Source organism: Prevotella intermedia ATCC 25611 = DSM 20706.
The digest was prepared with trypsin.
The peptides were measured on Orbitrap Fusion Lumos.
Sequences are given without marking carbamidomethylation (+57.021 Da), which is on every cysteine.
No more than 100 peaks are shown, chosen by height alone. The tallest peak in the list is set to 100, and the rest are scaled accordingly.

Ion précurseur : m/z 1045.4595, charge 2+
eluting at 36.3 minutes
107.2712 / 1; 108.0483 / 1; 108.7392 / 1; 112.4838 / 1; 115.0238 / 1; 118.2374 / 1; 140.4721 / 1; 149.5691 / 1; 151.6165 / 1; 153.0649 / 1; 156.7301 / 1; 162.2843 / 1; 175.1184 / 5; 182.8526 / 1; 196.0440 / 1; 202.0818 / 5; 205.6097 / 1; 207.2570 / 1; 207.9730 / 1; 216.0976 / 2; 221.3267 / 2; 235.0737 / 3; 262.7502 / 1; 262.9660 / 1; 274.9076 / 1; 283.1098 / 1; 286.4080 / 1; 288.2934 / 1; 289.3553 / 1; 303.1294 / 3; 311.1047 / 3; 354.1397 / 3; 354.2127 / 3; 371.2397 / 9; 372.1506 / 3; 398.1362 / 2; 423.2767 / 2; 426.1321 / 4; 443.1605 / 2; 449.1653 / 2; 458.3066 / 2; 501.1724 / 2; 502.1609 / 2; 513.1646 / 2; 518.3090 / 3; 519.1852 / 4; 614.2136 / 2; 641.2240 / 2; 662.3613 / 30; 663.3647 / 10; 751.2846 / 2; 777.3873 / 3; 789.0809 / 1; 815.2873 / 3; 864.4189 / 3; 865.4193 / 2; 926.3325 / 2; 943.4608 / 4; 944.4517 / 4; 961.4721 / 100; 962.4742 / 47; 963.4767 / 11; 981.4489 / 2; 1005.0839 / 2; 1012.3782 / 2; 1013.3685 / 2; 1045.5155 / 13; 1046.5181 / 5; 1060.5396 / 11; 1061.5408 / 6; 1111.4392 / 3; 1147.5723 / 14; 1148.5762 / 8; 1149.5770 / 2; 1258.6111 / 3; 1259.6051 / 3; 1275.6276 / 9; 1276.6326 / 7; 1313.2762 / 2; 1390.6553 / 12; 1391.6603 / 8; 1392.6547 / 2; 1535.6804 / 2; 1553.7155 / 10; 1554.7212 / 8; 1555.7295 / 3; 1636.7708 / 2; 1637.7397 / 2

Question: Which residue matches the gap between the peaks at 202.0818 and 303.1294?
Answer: Spacing 101.0476 -> threonine (T), residue mass 101.0477.

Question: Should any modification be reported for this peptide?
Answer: Yes, the peptide has oxidation on M5.

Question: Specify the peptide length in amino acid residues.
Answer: 19 amino acid residues.

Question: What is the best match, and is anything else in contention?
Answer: SNTSM(ox)YDQSVPSDGSFPVR (firm, 99%)

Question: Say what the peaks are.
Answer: y1 = 175.1184, y3 = 371.2397, y4 = 518.3090, y6 = 662.3613, y7 = 777.3873, y8 = 864.4189, y9 = 961.4721, y10 = 1060.5396, y11 = 1147.5723, y12 = 1275.6276, y13 = 1390.6553, y14 = 1553.7155, b2 = 202.0818, b3 = 303.1294, b7 = 815.2873, y3-NH3 = 354.2127, y9-H2O = 943.4608, y9-NH3 = 944.4517, y12-NH3 = 1258.6111, b4-H2O = 372.1506, b5-H2O = 519.1852, b7-CH4SO = 751.2846, b10-H2O = 1111.4392, NT internal = 216.0976, SM(ox) internal = 235.0737, M(ox)Y-CO internal = 283.1098, M(ox)Y internal = 311.1047, SM(ox)Y internal = 398.1362, M(ox)YD internal = 426.1321, SM(ox)YD internal = 513.1646, y6 M+1 = 663.3647, y8 M+1 = 865.4193, y9 M+1 = 962.4742, y9 M+2 = 963.4767, y10 M+1 = 1061.5408, y11 M+1 = 1148.5762, y11 M+2 = 1149.5770, y12-NH3 M+1 = 1259.6051, y12 M+1 = 1276.6326, y13 M+1 = 1391.6603, y13 M+2 = 1392.6547, y14 M+1 = 1554.7212, y14 M+2 = 1555.7295

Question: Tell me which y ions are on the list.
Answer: y1, y3, y4, y6, y7, y8, y9, y10, y11, y12, y13 and y14.

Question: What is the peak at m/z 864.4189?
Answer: Ion: y8. m/z: 864.4189. Corresponds to the last 8 residues (SDGSFPVR), charge 1+.

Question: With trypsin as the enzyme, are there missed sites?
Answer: The peptide contains none.

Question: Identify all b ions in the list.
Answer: b2, b3 and b7.